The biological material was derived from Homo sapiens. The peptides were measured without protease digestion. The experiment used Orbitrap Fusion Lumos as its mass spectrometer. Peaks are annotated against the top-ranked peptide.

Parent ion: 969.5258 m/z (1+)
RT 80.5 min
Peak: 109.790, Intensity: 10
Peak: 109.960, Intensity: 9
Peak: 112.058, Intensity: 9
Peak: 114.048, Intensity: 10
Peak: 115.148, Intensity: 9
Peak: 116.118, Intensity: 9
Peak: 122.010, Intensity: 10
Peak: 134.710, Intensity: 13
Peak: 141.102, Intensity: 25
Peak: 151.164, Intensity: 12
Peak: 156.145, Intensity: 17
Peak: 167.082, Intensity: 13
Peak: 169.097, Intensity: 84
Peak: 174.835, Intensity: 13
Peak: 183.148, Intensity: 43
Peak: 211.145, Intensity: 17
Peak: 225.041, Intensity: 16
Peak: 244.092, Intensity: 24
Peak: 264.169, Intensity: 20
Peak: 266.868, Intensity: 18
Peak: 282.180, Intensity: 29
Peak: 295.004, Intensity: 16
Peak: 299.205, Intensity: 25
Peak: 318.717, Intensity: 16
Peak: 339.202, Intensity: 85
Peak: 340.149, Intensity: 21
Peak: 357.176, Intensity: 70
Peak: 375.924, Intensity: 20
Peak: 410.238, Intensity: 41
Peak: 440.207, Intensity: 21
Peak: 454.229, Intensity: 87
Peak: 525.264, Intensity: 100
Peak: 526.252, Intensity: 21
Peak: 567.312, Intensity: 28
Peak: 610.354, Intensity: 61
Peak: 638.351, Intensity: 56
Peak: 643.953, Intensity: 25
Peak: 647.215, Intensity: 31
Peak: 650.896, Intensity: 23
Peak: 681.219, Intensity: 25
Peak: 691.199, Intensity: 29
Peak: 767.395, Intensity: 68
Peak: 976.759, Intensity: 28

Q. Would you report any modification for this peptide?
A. No modifications to list.

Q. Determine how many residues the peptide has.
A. Number of residues: 9.

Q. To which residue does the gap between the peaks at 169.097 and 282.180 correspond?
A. Gap of 113.083 observed, consistent with residue mass 113.084 for leucine or isoleucine (L/I).

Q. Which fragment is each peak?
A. 169.097 = b2 +AP; 282.180 = b3 +I; 410.238 = b4 +Q; 525.264 = b5 +D; 638.351 = b6 +L; 767.395 = b7 +E; 141.102 = a2; 610.354 = a6; 339.202 = int(PIQ); 357.176 = int(IQD); 454.229 = int(PIQD); 567.312 = int(PIQDL)

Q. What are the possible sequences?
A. APIQDLEAL
Match probability: 98%

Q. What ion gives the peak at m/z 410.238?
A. The ion at m/z 410.238 is b4, corresponding to the first 4 residues (APIQ), charge 1+.

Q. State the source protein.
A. Ataxin-10 (ATXN10, Q9UBB4), residues 18 to 26.